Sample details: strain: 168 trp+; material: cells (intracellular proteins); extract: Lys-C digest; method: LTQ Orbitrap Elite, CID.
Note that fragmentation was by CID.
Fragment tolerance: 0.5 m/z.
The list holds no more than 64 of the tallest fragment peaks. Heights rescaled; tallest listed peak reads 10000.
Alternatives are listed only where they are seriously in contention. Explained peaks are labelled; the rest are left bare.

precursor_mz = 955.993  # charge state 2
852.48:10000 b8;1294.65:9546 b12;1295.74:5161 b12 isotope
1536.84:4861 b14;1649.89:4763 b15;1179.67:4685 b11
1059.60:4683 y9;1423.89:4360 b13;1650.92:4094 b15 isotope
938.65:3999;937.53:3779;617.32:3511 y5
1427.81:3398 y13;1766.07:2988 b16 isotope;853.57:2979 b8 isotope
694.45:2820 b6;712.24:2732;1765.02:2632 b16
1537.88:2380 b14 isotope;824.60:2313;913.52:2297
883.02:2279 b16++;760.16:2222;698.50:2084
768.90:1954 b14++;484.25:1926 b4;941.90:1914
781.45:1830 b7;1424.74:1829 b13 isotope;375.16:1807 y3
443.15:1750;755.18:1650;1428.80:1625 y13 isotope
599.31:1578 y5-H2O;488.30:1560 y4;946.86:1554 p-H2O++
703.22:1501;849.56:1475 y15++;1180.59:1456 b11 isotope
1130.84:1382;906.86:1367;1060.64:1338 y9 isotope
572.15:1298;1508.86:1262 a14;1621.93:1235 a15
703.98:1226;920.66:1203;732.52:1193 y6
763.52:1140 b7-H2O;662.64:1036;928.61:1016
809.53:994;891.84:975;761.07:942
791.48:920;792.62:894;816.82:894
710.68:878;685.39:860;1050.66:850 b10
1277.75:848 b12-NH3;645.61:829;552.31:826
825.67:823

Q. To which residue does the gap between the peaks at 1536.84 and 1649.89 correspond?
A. The separation is 113.05, consistent with leucine or isoleucine (L/I) at residue mass 113.08.

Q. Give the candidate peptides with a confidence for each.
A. VNNRPLSAPTEDELIDK - very strong

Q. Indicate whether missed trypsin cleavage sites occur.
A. No, none.

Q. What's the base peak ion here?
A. m/z 852.48 is identified as b8, representing the first 8 residues (VNNRPLSA), charge 1+.